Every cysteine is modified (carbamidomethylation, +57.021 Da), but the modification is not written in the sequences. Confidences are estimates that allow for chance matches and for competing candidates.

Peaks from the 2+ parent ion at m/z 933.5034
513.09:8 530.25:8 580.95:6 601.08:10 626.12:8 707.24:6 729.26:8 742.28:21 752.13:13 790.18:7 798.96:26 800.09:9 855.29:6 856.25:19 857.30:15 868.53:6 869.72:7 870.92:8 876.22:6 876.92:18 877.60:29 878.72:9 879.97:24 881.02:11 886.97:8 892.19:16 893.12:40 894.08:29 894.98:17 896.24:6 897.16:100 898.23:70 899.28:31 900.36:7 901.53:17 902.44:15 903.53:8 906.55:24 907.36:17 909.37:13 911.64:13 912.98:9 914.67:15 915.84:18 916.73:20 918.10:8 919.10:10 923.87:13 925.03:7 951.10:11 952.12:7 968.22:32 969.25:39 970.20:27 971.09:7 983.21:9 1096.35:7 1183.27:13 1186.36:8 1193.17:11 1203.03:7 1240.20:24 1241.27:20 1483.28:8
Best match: IGVIGWGSQAPAQAQNLR, probability 0.99
Molecular formula: C82H132N26O24
Explained intensity: 36%
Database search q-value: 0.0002
Residues whose order the peaks leave open: G2-V3, I4-W6, P11-A12, Q15-R18
Peak assignments:
513.09  y4-NH3
530.25  y4
601.08  y5
626.12  b6
729.26  y6
742.28  y14^2 or a8
752.13  b8-H2O
798.96  y15^2
876.92  y17^2
897.16  y8
968.22  y9
969.25  b10
970.20  b10 iso1
1096.35  y10
1183.27  y11
1240.20  y12
1241.27  y12 iso1

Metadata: The protease here was trypsin. Fragmentation by CID. Low-resolution MS/MS; allow 0.5 m/z on fragment masses.